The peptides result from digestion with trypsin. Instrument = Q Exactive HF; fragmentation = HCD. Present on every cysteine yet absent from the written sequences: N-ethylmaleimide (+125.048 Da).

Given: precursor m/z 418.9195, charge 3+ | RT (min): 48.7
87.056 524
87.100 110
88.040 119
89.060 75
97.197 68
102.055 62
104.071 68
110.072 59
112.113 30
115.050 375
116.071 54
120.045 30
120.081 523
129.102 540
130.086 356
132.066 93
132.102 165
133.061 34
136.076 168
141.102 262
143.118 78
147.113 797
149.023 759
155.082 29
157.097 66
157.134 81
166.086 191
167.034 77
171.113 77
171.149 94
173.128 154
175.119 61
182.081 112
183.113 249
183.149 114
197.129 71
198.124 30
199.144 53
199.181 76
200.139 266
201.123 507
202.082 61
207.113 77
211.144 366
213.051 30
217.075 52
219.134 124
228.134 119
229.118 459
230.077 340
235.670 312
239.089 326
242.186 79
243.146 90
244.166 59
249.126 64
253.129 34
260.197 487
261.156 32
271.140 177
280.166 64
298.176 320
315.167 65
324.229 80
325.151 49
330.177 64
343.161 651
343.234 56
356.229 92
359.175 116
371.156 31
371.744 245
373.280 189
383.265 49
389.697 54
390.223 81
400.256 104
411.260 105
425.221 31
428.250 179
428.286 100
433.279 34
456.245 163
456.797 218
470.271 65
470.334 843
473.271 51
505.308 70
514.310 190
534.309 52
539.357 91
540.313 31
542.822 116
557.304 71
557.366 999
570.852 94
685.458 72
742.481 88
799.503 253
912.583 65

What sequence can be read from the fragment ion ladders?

A neutral mass of 1253.737 Da follows from the precursor at m/z 418.9195 with charge 3+.

y ions, from the C-terminus, starting at water plus a proton (19.018):
y1 147.113: +128.095 = K
y2 260.197: +113.084 = L/I
y3 373.280: +113.083 = L/I
y4 470.334: +97.054 = P
y5 557.366: +87.032 = S
y ion 799.503: +242.137 = a mass that would fit E + L/I, or K + N
y ion 912.583: +113.080 = L/I
What remains between the final y ion and the whole peptide (MH+)? 342.16 = a mass that would fit R + W

Beginning at a proton (1.007), read the b ions from the N-terminus:
b2 229.118: +228.111 = a mass that would fit D + L/I, or E + V, or M + P
b3 343.161: +114.043 = N
b4 456.245: +113.084 = L/I

Putting the steps together: {228.111}NL{242.137}SPLLK. This is not a full sequence. Each L may be isoleucine.

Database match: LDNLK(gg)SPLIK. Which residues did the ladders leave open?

- LD: calculated 228.111, observed 228.111
- K(gg): calculated 242.138, observed 242.137
Whole peptide: calculated 1253.734 Da, measured 1253.737.

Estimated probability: 99%
Annotation:
87.056  N immonium
88.040  D immonium
129.102  y1-H2O
130.086  y1-NH3
147.113  y1
201.123  a2
229.118  b2
235.670  y4++
242.186  y2-H2O
260.197  y2
280.166  int. SPL-H2O
298.176  int. SPL
315.167  a3
324.229  int. PLI
325.151  b3-H2O
343.161  b3
373.280  y3
400.256  y6++
411.260  int. SPLI
428.250  a4
456.245  b4
456.797  y7++
470.271  int. NLK(gg)
470.334  y4
505.308  y8-NH3++
539.357  y5-H2O
540.313  int. LK(gg)SP
557.304  int. NLK(gg)S
557.366  y5
799.503  y6
912.583  y7